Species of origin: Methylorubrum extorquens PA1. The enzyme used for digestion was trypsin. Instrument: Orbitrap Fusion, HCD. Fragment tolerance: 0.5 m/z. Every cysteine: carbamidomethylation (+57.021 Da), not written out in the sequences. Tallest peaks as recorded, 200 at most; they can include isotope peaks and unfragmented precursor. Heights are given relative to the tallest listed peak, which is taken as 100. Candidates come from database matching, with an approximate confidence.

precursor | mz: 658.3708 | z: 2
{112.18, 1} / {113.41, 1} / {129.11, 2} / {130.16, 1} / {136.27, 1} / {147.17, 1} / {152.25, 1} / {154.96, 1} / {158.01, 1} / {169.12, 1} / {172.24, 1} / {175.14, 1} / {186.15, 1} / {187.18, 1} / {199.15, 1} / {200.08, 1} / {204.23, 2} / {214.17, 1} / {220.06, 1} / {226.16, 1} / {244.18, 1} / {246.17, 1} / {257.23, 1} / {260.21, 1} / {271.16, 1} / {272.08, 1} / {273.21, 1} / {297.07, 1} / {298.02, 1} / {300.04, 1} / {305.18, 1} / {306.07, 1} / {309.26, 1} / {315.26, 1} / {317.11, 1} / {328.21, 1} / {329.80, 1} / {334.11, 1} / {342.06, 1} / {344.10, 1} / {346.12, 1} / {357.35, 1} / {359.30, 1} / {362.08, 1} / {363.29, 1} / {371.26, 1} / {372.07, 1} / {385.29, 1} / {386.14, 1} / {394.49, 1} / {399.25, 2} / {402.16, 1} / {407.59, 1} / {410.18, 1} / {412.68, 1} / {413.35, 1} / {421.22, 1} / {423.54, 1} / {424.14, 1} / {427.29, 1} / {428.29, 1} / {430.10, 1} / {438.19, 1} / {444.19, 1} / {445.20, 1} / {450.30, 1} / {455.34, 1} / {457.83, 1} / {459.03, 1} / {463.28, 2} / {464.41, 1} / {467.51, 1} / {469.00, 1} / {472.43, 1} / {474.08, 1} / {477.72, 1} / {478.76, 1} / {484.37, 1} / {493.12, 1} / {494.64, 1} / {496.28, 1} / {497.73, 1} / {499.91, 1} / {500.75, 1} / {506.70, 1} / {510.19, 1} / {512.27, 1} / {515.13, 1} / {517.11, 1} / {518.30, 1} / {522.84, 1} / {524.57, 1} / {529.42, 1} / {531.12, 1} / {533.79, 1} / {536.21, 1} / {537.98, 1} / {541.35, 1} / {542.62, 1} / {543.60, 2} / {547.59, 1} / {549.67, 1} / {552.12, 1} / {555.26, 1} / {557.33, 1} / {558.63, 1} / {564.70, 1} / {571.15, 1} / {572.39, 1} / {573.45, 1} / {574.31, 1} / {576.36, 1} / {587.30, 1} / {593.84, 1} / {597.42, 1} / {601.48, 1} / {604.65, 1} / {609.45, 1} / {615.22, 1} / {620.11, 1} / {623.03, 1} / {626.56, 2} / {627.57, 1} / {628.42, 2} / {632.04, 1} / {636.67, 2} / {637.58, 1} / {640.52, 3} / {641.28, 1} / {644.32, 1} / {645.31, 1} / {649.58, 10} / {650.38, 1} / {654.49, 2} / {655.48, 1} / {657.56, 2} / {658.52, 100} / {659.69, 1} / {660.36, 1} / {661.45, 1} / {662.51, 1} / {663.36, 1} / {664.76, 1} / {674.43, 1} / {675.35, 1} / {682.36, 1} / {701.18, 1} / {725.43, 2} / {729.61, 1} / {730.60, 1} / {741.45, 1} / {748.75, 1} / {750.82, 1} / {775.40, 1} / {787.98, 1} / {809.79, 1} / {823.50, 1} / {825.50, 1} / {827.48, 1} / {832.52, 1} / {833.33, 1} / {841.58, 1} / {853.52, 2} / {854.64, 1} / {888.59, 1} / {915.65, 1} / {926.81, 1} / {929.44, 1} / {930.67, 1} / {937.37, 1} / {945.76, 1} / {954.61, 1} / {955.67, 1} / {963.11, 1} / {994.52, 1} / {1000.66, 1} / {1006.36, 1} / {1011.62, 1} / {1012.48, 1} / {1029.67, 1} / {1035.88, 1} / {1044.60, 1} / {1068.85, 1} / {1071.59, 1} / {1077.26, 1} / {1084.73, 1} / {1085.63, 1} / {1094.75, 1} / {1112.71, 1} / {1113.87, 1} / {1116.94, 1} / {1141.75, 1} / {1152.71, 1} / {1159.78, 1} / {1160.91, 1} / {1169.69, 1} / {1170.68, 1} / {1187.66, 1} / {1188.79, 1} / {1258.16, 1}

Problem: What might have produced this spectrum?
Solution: RDVLGIAQTGTGK
P(correct): 0.99

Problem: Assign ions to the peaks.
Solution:
  147.17 y1
  204.23 y2
  244.18 a2
  272.08 b2
  305.18 y3
  371.26 b3
  463.28 y5
  464.41 y5 iso1
  484.37 b4
  541.35 b5
  649.58 precursor-H2O^2
  654.49 b6
  655.48 b6 iso1
  662.51 y7
  663.36 y7 iso1
  725.43 b7
  832.52 y9
  833.33 y9 iso1
  853.52 b8
  854.64 b8 iso1
  954.61 b9
  955.67 b9 iso1
  1011.62 b10
  1012.48 b10 iso1
  1112.71 b11
  1113.87 b11 iso1
  1152.71 b12-NH3
  1169.69 b12
  1170.68 b12 iso1

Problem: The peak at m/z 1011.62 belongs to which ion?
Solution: The signal at m/z 1011.62 corresponds to b10, namely the first 10 residues (RDVLGIAQTG), charge 1+.